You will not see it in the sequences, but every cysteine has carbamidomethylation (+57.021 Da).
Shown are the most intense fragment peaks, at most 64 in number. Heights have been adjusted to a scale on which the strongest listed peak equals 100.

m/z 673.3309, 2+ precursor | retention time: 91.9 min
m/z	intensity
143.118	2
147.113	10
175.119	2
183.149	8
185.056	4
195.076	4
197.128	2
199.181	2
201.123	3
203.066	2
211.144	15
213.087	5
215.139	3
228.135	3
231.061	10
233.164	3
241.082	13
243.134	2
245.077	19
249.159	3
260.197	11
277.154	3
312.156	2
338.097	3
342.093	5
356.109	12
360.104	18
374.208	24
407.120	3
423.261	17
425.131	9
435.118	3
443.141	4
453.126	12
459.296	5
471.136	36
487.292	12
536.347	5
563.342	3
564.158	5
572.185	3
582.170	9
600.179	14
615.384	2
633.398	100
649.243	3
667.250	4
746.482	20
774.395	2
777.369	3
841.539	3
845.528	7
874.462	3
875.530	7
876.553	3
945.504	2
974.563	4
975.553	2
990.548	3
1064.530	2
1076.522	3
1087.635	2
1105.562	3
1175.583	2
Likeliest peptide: (-17.03)-QEDDEIPLYLK - 0.99
Mods: cyclisation to pyroglutamate on the N-terminus; Calculated mass: 1344.6449 Da; Share of listed intensity explained: 79%; Backbone bonds with an ion: 9 of 10; Source protein: Cytochrome c oxidase subunit 7A2, mitochondrial (COX7A2, P14406); Protein positions: 36-46; Protein's organism: Homo sapiens; Observed mass: 1344.647 Da; Residues the ladder does not order: Q1-E2
What each peak is: 147.113 [y1], 260.197 [y2], 423.261 [y3], 536.347 [y4], 633.398 [y5], 746.482 [y6], 875.530 [y7], 990.548 [y8], 241.082 [b2], 356.109 [b3], 471.136 [b4], 600.179 [b5], 338.097 [b3-H2O], 453.126 [b4-H2O], 582.170 [b5-H2O], 213.087 [a2], 443.141 [a4], 572.185 [a5], 183.149 [int IP-CO], 203.066 [int DD-CO], 211.144 [int IP], 215.139 [int EI-CO], 231.061 [int DD], 243.134 [int EI], 245.077 [int ED], 249.159 [int LY-CO], 277.154 [int LY], 342.093 [int EDD-H2O], 360.104 [int EDD], 374.208 [int PLY], 487.292 [int IPLY]

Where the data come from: Sample from Homo sapiens. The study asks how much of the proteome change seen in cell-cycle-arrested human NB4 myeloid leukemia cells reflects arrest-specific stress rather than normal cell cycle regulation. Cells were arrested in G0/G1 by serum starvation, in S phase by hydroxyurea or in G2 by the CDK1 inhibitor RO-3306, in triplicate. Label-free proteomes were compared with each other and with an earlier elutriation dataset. The sample: strain: NB4; material: cells; medium: RPMI-1640; method: label-free nanoLC-MS/MS, Q Exactive, Top10 HCD. Peptides were fragmented with HCD.